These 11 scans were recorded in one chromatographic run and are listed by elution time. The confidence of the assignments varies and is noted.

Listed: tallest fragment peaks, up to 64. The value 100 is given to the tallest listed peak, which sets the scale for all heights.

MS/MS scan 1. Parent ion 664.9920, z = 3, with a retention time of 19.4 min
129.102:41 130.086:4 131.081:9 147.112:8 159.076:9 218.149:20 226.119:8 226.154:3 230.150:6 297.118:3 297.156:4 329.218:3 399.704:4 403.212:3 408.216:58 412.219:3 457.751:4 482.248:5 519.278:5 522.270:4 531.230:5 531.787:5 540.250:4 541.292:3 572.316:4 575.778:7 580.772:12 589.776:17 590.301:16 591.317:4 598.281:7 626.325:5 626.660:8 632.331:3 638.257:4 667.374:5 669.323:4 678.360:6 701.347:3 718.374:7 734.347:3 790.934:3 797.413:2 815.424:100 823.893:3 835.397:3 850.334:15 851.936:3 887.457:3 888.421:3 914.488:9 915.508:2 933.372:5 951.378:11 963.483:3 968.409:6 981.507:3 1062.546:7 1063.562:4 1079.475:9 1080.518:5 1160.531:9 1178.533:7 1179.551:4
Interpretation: SASS(ph)PKPDTKVPQATAEAK
Assignment confidence: probable
Other contenders: SAS(ph)SPKPDTKVPQATAEAK (unlikely)
Localization is not certain.
PTMs: phosphorylation on S4 | Bond coverage: 12 of 18 | From protein: Cell cycle exit and neuronal differentiation protein 1 (Cend1, Q9JKC6)
Peak assignments (top candidate): 129.102 is y1-H2O, 130.086 is y1-NH3, 131.081 is a2, 147.112 is y1, 159.076 is b2, 218.149 is y2, 226.119 is int(PQ), 226.154 is int(PK), 230.150 is int(TK), 297.156 is int(PQA), 329.218 is int(TKV), 399.704 is y8-NH3++, 408.216 is y8++, 457.751 is y9++, 519.278 is y5, 531.230 is b10-H2O++, 572.316 is y11++, 580.772 is b11-H2O++, 589.776 is b11++, 598.281 is int(PQATAE), 632.331 is precursor-H3PO4+++, 638.257 is b6, 667.374 is int(PKPDTK), 678.360 is y13++, 701.347 is y7-NH3, 718.374 is y7, 790.934 is y15++, 797.413 is y8-H2O, 815.424 is y8, 823.893 is b16++, 850.334 is b8, 888.421 is b17++, 914.488 is y9, 933.372 is b9-H2O, 951.378 is b9, 981.507 is b10-H3PO4, 1079.475 is b10, 1160.531 is b11-H2O, 1178.533 is b11

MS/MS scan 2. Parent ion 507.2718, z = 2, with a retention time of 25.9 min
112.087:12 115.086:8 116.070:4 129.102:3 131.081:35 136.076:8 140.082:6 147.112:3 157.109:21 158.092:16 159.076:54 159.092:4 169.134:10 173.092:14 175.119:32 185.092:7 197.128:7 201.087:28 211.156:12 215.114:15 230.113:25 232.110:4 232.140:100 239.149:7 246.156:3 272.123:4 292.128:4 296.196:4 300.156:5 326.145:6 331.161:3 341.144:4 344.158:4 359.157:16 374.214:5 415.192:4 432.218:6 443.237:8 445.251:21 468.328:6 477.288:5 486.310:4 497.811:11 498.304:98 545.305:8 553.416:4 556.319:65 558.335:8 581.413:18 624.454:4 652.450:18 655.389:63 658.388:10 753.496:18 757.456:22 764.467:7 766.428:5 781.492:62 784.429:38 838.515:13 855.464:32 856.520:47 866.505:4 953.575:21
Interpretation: SAADLIS(-h2o)QAR
Assignment confidence: probable
PTMs: dehydration on S7 | Bond coverage: 7 of 9
Peak assignments: 112.087 is R-NH3 immonium, 131.081 is a2, 157.109 is y1-H2O, 158.092 is y1-NH3, 159.076 is b2, 175.119 is y1, 230.113 is b3, 246.156 is y2, 296.196 is int(LIS(-h2o)), 300.156 is int(ADL), 374.214 is y3, 443.237 is y4, 556.319 is y5, 784.429 is y7, 855.464 is y8

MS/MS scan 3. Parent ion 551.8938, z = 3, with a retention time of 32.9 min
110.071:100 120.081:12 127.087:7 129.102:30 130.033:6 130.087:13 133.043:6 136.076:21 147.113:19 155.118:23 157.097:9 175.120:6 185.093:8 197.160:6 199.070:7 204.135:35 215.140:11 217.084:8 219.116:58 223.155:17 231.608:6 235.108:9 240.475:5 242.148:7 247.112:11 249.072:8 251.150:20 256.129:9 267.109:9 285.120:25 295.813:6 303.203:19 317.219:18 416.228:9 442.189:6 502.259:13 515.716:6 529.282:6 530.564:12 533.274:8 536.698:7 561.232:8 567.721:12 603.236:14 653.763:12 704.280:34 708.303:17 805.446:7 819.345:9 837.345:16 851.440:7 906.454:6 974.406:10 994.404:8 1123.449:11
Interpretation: M(ox)VTTAC(cam)HEFFEHE
Assignment confidence: confident
PTMs: oxidation on M1 and carbamidomethylation on C6 | Bond coverage: 9 of 12 | Peptide ends: one end was not made by the enzyme
Peak assignments: 110.071 is H immonium, 120.081 is F immonium, 133.043 is C(cam) immonium, 219.116 is a2, 247.112 is b2, 267.109 is y2-H2O, 285.120 is y2, 530.564 is precursor-CH4SO+++, 561.232 is y4, 567.721 is y8++, 603.236 is y9++, 653.763 is y10++, 704.280 is y11++, 708.303 is y5, 837.345 is y6, 974.406 is y7

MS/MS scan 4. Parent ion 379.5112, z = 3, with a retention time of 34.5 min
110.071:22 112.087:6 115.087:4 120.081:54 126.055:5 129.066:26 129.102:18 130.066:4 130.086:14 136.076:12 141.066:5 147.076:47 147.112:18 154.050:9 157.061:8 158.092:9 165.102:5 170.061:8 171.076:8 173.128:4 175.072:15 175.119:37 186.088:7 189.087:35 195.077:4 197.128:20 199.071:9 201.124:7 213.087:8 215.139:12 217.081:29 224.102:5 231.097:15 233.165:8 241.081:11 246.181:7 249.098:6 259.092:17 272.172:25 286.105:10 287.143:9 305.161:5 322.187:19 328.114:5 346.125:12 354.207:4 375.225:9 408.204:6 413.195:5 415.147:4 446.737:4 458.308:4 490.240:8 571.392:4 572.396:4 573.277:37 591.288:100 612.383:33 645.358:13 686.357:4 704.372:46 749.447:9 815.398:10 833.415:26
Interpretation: SSEEIES(-h2o)AFR
Assignment confidence: possible
Other contenders: SSEEIE(-h2o)SAFR (possible)
Localization is not certain.
Peak assignments (top candidate): 112.087 is R-NH3 immonium, 120.081 is F immonium, 141.066 is int(S(-h2o)A), 147.076 is a2, 157.061 is b2-H2O, 158.092 is y1-NH3, 171.076 is int(ES(-h2o)-CO), 175.072 is b2, 175.119 is y1, 189.087 is int(SE-CO), 199.071 is int(ES(-h2o)), 217.081 is int(SE), 231.097 is int(EE-CO), 241.081 is int(EE-H2O), 259.092 is int(EE), 286.105 is b3-H2O, 287.143 is y5-H2O++, 305.161 is y2-NH3, 322.187 is y2, 328.114 is int(SEE-H2O), 346.125 is int(SEE), 408.204 is y7-H2O++, 415.147 is b4-H2O, 573.277 is y5-H2O, 591.288 is y5, 686.357 is y6-H2O, 704.372 is y6, 815.398 is y7-H2O, 833.415 is y7

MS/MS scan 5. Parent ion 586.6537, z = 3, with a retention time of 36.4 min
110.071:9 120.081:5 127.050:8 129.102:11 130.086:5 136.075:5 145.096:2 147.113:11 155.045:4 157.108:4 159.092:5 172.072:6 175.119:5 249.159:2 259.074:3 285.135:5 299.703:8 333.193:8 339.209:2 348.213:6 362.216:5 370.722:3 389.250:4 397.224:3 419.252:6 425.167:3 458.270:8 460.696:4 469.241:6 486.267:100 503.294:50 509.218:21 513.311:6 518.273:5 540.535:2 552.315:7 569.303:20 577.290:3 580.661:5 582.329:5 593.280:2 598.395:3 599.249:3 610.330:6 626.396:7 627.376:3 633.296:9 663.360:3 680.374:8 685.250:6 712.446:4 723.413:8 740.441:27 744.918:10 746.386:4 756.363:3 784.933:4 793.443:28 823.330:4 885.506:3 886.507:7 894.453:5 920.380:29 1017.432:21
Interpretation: GNPPRLQSNIQYITR via the M+1 peak
Assignment confidence: probable
PTMs: none | Bond coverage: 6 of 14
Peak assignments: 136.075 is Y immonium, 155.045 is b2-NH3, 157.108 is y1-H2O, 172.072 is b2, 175.119 is y1, 389.250 is y3, 552.315 is y4, 680.374 is y5, 744.918 is y12++, 784.933 is y13-NH3++

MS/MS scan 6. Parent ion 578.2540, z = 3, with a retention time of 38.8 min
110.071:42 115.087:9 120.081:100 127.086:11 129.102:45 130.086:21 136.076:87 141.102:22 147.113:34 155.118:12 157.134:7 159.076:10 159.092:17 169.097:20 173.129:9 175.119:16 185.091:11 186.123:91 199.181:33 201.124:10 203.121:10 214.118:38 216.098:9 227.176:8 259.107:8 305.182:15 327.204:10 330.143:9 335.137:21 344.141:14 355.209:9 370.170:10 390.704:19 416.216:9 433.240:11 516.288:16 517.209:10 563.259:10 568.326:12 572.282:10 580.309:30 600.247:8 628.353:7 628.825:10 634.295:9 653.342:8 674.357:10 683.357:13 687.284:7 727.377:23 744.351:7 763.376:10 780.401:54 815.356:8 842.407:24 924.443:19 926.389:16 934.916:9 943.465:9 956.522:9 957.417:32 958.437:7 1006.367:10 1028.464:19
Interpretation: PSQGM(ox)TSADDFFQGTK
Assignment confidence: confident
PTMs: oxidation on M5 | Bond coverage: 11 of 15 | From protein: Dihydropyrimidinase-related protein 1 (Crmp1, P97427)
Peak assignments: 120.081 is F immonium, 129.102 is y1-H2O, 130.086 is y1-NH3, 147.113 is y1, 185.091 is b2, 305.182 is y3, 370.170 is b4, 416.216 is y4-NH3, 433.240 is y4, 517.209 is b5, 580.309 is y5, 600.247 is b6-H2O, 687.284 is b7-H2O, 727.377 is y6, 842.407 is y7, 957.417 is y8, 1006.367 is b10, 1028.464 is y9

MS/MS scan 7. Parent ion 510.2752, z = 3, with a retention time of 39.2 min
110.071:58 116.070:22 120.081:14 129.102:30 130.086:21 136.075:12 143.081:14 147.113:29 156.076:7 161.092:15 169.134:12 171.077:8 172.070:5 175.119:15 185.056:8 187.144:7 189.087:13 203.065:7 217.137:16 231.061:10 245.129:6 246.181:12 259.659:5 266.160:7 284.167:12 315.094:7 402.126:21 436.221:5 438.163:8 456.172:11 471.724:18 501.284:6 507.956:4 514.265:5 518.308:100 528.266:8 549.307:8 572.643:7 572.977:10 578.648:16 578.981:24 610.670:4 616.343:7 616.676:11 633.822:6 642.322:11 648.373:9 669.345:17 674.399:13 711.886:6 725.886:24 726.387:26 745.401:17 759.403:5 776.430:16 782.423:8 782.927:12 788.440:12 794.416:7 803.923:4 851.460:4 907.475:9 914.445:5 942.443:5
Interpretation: HLREYQDLLN(deam)VK
Assignment confidence: likely
Peak assignments: 110.071 is H immonium, 129.102 is y1-H2O, 130.086 is y1-NH3, 136.075 is Y immonium, 147.113 is y1, 246.181 is y2, 471.724 is b7++, 528.266 is b8++, 642.322 is b10++, 914.445 is a7, 942.443 is b7

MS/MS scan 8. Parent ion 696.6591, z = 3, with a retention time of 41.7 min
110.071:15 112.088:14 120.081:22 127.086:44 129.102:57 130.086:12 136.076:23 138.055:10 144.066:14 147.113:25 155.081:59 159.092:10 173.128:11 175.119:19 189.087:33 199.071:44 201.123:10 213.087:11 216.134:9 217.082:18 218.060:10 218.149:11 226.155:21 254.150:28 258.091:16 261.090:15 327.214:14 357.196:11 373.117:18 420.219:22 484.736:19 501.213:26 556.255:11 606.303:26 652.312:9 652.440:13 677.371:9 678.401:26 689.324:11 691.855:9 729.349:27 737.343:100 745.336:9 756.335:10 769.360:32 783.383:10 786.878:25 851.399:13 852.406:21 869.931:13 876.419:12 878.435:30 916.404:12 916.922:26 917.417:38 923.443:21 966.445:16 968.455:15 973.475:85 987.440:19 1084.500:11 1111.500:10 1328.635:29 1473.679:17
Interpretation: GPVMEVPC(cam)DKPFPEEQAR via the M+2 peak
Assignment confidence: probable
PTMs: carbamidomethylation on C8 | Bond coverage: 9 of 17 | From protein: Calcium/calmodulin-dependent protein kinase kinase 1 (Camkk1, Q8VBY2)
Peak assignments: 112.088 is R-NH3 immonium, 120.081 is F immonium, 127.086 is a2, 155.081 is b2, 175.119 is y1, 226.155 is a3, 254.150 is b3, 373.117 is int(PC(cam)D), 501.213 is int(PC(cam)DK), 729.349 is y6, 737.343 is y12++, 745.336 is int(PC(cam)DKPF), 786.878 is y13++, 851.399 is y14++, 876.419 is y7, 916.922 is y15++, 917.417 is y15++ isotope, 966.445 is y16++, 973.475 is y8, 1473.679 is y12

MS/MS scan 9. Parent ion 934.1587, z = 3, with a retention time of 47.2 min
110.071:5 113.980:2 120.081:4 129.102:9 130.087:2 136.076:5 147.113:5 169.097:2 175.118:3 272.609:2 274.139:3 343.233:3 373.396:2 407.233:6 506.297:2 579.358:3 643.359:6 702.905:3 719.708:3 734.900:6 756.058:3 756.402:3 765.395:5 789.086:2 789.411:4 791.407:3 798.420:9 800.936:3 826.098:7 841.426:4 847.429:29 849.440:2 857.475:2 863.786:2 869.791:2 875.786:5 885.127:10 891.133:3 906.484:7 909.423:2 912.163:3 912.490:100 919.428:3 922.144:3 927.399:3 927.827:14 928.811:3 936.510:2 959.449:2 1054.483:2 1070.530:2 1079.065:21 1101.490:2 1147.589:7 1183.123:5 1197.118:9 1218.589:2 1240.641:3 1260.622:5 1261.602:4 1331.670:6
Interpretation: YRALASEWKPEIRLPSGSDHVM(ox)LK via the M+1 peak
Assignment confidence: probable
PTMs: oxidation on M22 | Bond coverage: 9 of 23 | From protein: Neural cell adhesion molecule 1 (Ncam1, P13595)
Peak assignments: 110.071 is H immonium, 129.102 is y1-H2O, 130.087 is y1-NH3, 136.076 is Y immonium, 147.113 is y1, 343.233 is y3-CH4SO, 407.233 is y3, 506.297 is y4, 579.358 is y5-CH4SO, 643.359 is y5, 702.905 is y13-CH4SO++, 734.900 is y13++, 791.407 is b7, 800.936 is b13++, 857.475 is b14++, 912.490 is precursor-CH4SO+++, 927.827 is precursor-H2O+++, 1070.530 is b19-NH3++, 1079.065 is b19++, 1147.589 is b20++, 1197.118 is b21++, 1240.641 is y22++, 1331.670 is b11

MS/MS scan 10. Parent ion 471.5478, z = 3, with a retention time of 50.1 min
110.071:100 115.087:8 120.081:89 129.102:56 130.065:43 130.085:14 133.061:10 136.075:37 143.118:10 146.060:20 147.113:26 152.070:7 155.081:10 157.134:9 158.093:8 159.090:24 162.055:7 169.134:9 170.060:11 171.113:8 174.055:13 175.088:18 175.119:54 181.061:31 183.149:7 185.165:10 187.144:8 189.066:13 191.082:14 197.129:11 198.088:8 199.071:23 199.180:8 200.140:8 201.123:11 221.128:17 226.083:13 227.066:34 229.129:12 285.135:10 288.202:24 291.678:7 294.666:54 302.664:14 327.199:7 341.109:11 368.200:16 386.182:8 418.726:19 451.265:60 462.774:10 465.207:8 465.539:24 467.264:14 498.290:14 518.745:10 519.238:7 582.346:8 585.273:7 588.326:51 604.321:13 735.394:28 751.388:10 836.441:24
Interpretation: QDDW(diox)TFHYLR
Assignment confidence: probable
PTMs: dioxidation on W4 | Bond coverage: 7 of 9 | From protein: NADH dehydrogenase [ubiquinone] 1 alpha subcomplex subunit 10, mitochondrial (Ndufa10, Q99LC3)
Peak assignments: 110.071 is H immonium, 120.081 is F immonium, 136.075 is Y immonium, 158.093 is y1-NH3, 159.090 is W immonium, 175.119 is y1, 226.083 is b2-H2O, 227.066 is b2-NH3, 285.135 is int(FH), 288.202 is y2, 294.666 is y4++, 341.109 is b3-H2O, 368.200 is y5++, 386.182 is int(TFH), 418.726 is y6++, 451.265 is y3, 465.539 is precursor-H2O+++, 585.273 is y8++, 588.326 is y4, 735.394 is y5, 836.441 is y6

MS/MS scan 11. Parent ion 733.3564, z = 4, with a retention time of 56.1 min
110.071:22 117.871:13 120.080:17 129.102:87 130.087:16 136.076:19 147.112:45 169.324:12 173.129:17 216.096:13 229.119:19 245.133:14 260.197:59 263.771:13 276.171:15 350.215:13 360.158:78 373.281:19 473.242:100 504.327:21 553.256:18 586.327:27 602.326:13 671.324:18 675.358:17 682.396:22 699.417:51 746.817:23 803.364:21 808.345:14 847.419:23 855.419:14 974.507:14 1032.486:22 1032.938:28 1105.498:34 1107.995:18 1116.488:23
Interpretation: KFPVLNPATEEVIC(triox)HVEEGDKADVDK
Assignment confidence: possible
Peak assignments: 110.071 is H immonium, 120.080 is F immonium, 129.102 is y1-H2O, 130.087 is y1-NH3, 147.112 is y1, 229.119 is int(EV), 276.171 is b2, 350.215 is b6++, 553.256 is y10++, 671.324 is y12++, 675.358 is y6, 682.396 is b6-NH3, 699.417 is b6, 746.817 is y13++, 803.364 is y14++, 847.419 is y8, 855.419 is b15-NH3++, 1105.498 is y10, 1107.995 is y20-NH3++, 1116.488 is y20++

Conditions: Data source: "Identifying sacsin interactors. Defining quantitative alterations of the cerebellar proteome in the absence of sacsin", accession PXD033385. Species listed for the study: Homo sapiens and Mus musculus. Experimental condition: strain: C57BL/6; material: cerebellum; genotype: Sacs knockout; extract: whole tissue lysate (8 M urea); method: Orbitrap Exploris 480. Protein cleavage by trypsin. Tandem mass spectra were obtained by HCD.